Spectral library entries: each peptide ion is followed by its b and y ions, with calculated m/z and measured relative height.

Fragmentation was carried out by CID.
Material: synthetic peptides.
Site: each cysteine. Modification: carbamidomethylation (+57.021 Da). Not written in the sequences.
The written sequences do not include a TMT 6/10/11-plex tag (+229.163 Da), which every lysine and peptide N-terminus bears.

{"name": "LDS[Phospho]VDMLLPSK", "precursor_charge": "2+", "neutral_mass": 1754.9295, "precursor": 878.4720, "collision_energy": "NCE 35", "m_z": [343.254,376.276,458.281,459.288,463.308,516.802,560.361,566.336,625.280,649.835,673.445,707.349,724.348,786.529,839.375,917.569,970.415,1032.596,1083.500,1131.665,1196.583,1293.636,1298.663,1380.668,1413.690], "RelativeIntensity": [70,350,250,90,60,20,999,50,30,140,390,100,80,310,430,470,150,150,290,170,470,10,90,70,30], "ion": ["b1","y1","b2","y6(2+)","y2","y7(2+)","y3","y8(2+)","b3","y9(2+)","y4","y10(2+)","b4","y5","b5","y6","b6","y7","b7","y8","b8","b9","y9","b10","y10"]}

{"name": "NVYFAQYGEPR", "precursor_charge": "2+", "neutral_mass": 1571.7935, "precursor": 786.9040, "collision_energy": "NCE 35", "m_z": [272.172,344.213,401.214,443.282,458.236,606.345,621.299,749.358,753.413,820.395,824.450,952.509,967.463,1115.572,1130.526,1172.594,1229.595,1301.636,1398.689], "RelativeIntensity": [519,280,10,290,50,280,90,90,240,140,160,250,280,160,529,90,260,999,30], "ion": ["y2","b1","y3","b2","y4","b3","y5","y6","b4","y7","b5","b6","y8","b7","y9","b8","y10","b9","b10"]}

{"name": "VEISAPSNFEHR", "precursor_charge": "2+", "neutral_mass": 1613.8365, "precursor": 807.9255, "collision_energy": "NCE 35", "m_z": [312.178,329.239,441.220,458.281,522.747,571.365,579.289,588.289,643.810,658.397,702.332,720.870,729.434,789.364,826.487,886.417,913.519,957.454,1027.562,1044.486,1157.570,1174.631,1286.612,1303.673,1440.732], "RelativeIntensity": [440,260,20,849,10,480,30,60,20,539,130,140,809,300,60,999,50,310,130,779,470,130,509,609,310], "ion": ["y2","b1","y3","b2","y9(2+)","b3","y10(2+)","y4","y11(2+)","b4","y5","b11(2+)","b5","y6","b6","y7","b7","y8","b8","y9","y10","b9","y11","b10","b11"]}

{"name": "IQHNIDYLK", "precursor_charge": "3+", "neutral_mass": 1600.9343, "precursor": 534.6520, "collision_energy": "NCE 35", "m_z": [304.690,326.715,343.254,361.711,376.276,418.253,471.313,475.766,489.360,497.792,557.298,566.322,608.372,613.840,652.423,722.415,767.450,880.534,950.526,994.577], "RelativeIntensity": [110,20,30,999,579,659,130,919,519,20,360,20,190,130,500,50,739,130,10,10], "ion": ["b3(2+)","y3(2+)","b1","b4(2+)","y1","b5(2+)","b2","b6(2+)","y2","y6(2+)","b7(2+)","y7(2+)","b3","b8(2+)","y3","b4","y4","y5","b6","y6"]}

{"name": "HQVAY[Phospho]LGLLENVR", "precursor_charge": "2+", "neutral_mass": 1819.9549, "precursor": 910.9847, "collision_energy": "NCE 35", "m_z": [274.187,367.229,372.224,388.230,400.735,457.277,495.288,511.257,517.273,539.768,594.356,596.310,614.310,630.357,652.852,665.393,717.373,727.874,743.441,774.395,800.462,823.929,913.547,1021.507,1078.528,1156.576,1191.612,1227.613,1304.697,1326.682,1433.739,1454.740,1547.782,1646.850], "RelativeIntensity": [80,500,10,310,90,130,749,110,330,380,809,270,40,500,90,599,210,90,260,180,759,300,160,400,340,380,539,999,450,849,360,60,110,370], "ion": ["y2","b1","y6(2+)","y3","y7(2+)","y8(2+)","b2","b6(2+)","y4","b7(2+)","b3","b8(2+)","y10(2+)","y5","b9(2+)","b4","b10(2+)","y12(2+)","y6","b11(2+)","y7","b12(2+)","y8","b6","b7","y9","b8","y10","b9","y11","b10","y12","b11","b12"]}

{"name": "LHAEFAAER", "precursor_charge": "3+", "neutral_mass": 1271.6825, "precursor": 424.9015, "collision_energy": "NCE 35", "m_z": [175.119,240.660,276.179,297.156,304.162,340.700,343.254,375.199,397.196,414.234,446.236,449.753,465.725,480.313,485.271,549.793,551.350,593.304,680.393,722.347,793.384], "RelativeIntensity": [70,430,320,60,50,999,120,260,40,360,410,150,20,519,40,40,100,649,90,170,50], "ion": ["y1","b2(2+)","b3(2+)","y5(2+)","y2","b4(2+)","b1","y3","y7(2+)","b5(2+)","y4","b6(2+)","y8(2+)","b2","b7(2+)","b8(2+)","b3","y5","b4","y6","y7"]}

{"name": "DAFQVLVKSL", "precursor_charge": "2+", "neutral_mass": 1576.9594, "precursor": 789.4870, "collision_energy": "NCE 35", "m_z": [345.197,416.234,563.303,576.392,675.460,680.424,691.361,723.940,790.430,887.613,903.514,1002.582,1015.671,1162.740,1233.777], "RelativeIntensity": [190,150,190,370,320,999,539,460,10,230,350,300,200,150,160], "ion": ["b1","b2","b3","y3","y4","b8(2+)","b4","b9(2+)","b5","y6","b6","b7","y7","y8","y9"]}

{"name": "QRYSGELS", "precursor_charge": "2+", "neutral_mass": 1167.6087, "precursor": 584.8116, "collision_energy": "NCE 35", "m_z": [219.134,348.177,358.229,382.716,411.227,475.748,514.330,532.290,811.394,821.447,950.489,1063.573], "RelativeIntensity": [20,10,30,40,60,999,40,879,40,10,110,20], "ion": ["y2","y3","b1","b4(2+)","b5(2+)","b6(2+)","b2","b7(2+)","y7","b5","b6","b7"]}

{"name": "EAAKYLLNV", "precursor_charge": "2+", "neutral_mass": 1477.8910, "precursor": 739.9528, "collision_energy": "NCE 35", "m_z": [359.213,430.250,501.287,511.308,567.850,624.392,681.413,858.545,978.619,1021.608,1049.656,1120.693,1134.692,1247.776], "RelativeIntensity": [50,110,30,250,430,410,999,30,30,20,30,50,30,20], "ion": ["b1","b2","b3","b5(2+)","b6(2+)","b7(2+)","b8(2+)","b4","y6","b5","y7","y8","b6","b7"]}

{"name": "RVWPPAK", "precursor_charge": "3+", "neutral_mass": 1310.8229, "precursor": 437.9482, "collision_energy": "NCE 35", "m_z": [188.642,193.639,243.174,272.686,321.213,336.213,376.276,384.740,386.271,414.252,433.266,447.313,463.787,468.784,485.340,544.366,641.418,671.419,768.472,827.498,936.562], "RelativeIntensity": [30,160,160,200,589,330,440,430,160,80,30,280,30,250,120,999,440,170,10,30,10], "ion": ["y1(2+)","b1(2+)","b2(2+)","y3(2+)","y4(2+)","b3(2+)","y1","b4(2+)","b1","y5(2+)","b5(2+)","y2","y6(2+)","b6(2+)","b2","y3","y4","b3","b4","y5","b6"]}

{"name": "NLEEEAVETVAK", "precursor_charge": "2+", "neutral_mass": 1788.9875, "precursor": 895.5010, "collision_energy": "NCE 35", "m_z": [344.213,376.276,447.313,457.297,546.381,586.340,647.429,715.382,723.898,776.472,844.425,875.540,915.462,946.577,1014.531,1075.620,1143.573,1204.662,1244.621,1333.705,1343.689,1414.726,1446.789], "RelativeIntensity": [330,519,739,280,270,659,709,619,10,859,999,509,889,659,839,480,669,509,230,300,120,270,180], "ion": ["b1","y1","y2","b2","y3","b3","y4","b4","y11(2+)","y5","b5","y6","b6","y7","b7","y8","b8","y9","b9","y10","b10","b11","y11"]}

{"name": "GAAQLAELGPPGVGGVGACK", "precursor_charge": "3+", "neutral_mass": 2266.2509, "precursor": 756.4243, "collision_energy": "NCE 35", "m_z": [358.229,376.276,410.731,429.266,488.776,536.306,557.324,565.813,607.344,642.850,664.365,670.409,699.392,763.433,799.432,820.455,855.974,870.488,877.476,920.003,955.522,976.545,983.572,991.041,1033.566,1040.594,1130.619,1137.646,1227.672,1284.693,1390.789], "RelativeIntensity": [23,272,23,23,45,272,91,23,227,454,613,136,295,91,45,182,68,272,999,68,204,68,431,23,45,931,45,23,182,91,23], "ion": ["b2","y1","y6(2+)","b3","y8(2+)","y2","b4","y10(2+)","y3","y12(2+)","y4","b5","y13(2+)","y5","y15(2+)","y6","y16(2+)","b7","y7","y17(2+)","y18(2+)","y8","b8","y19(2+)","y9","b9","y10","b10","y11","y12","b13"]}

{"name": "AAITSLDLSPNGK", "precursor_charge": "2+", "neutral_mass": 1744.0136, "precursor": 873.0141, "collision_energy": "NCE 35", "m_z": [301.207,372.244,376.276,433.297,485.328,547.340,586.376,644.393,673.408,687.396,731.425,786.492,844.509,901.519,959.536,1014.603,1072.620,1101.635,1159.652,1260.700,1312.731,1369.752,1373.784,1444.821], "RelativeIntensity": [140,300,50,120,310,50,200,869,200,10,539,170,819,999,340,380,170,450,250,390,30,20,120,90], "ion": ["b1","b2","y1","y2","b3","y3","b4","y4","b5","y11(2+)","y5","b6","y6","b7","y7","b8","y8","b9","y9","y10","b11","b12","y11","y12"]}

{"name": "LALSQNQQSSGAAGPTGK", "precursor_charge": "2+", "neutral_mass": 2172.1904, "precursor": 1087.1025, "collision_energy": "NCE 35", "m_z": [343.254,376.276,414.291,433.297,527.375,531.293,534.345,595.322,614.407,631.398,688.419,716.373,742.466,759.456,823.918,830.493,856.509,887.515,915.979,974.547,984.568,1061.579,1112.626,1189.637,1199.658,1286.690,1317.696,1343.712,1414.749,1431.739,1485.786,1542.807,1559.797,1646.830,1740.908,1759.914,1797.929,1830.951], "RelativeIntensity": [110,80,260,180,290,20,30,10,190,430,999,20,190,579,20,160,230,380,30,320,290,500,310,210,270,160,140,120,529,300,609,300,130,390,90,110,70,140], "ion": ["b1","y1","b2","y2","b3","y10(2+)","y3","y11(2+)","b4","y4","y5","y13(2+)","b5","y6","y15(2+)","y7","b6","y8","y17(2+)","y9","b7","y10","b8","y11","b9","b10","y12","b11","b12","y13","b13","b14","y14","y15","b16","y16","b17","y17"]}